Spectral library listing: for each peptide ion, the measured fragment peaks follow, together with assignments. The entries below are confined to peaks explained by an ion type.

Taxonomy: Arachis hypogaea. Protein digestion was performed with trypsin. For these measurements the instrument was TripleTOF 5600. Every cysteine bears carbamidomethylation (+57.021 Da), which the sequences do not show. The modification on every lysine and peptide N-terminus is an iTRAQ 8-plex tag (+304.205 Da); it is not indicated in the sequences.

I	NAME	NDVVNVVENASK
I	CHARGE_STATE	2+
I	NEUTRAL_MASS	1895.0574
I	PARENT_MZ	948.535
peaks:
(305.2115,0.37) <cleaved tag>
(419.2552,0.33) <b1>
(451.3120,0.99) <y1>
(534.2736,1.00) <b2>
(605.3610,0.27) <a3>
(732.4182,0.49) <b4>
(846.4436,0.49) <b5>
(940.0237,0.43) <prec-NH3++>
(945.5419,0.62) <b6>
(1044.5823,0.29) <b7>
(1164.6362,0.29) <y8>
(1173.6445,0.29) <b8>
$$$$
ID confidence: secure